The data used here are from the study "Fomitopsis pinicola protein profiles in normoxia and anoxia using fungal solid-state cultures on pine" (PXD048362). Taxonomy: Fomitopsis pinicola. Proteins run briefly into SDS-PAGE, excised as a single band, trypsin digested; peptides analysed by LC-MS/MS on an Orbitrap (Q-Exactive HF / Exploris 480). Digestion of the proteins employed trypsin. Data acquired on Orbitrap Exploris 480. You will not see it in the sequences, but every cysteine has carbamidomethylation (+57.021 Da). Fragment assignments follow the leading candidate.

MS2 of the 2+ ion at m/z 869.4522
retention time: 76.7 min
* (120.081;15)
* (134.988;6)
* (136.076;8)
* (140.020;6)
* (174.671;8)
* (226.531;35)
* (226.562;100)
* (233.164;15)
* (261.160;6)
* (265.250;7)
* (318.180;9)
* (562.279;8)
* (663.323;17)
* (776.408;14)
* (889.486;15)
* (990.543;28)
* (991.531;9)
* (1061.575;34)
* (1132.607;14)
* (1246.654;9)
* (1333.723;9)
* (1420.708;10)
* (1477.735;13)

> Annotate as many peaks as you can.
120.081 is imm(F), 233.164 is a2, 261.160 is b2, 318.180 is b3, 562.279 is y5, 663.323 is y6, 776.408 is y7, 889.486 is y8, 990.543 is y9, 1061.575 is y10, 1132.607 is y11, 1246.654 is y12, 1420.708 is y14, 1477.735 is y15

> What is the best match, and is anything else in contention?
IFGSSNAATLLTICGGR, probability 0.99

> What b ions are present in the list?
b2 and b3.

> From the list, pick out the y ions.
y5, y6, y7, y8, y9, y10, y11, y12, y14 and y15.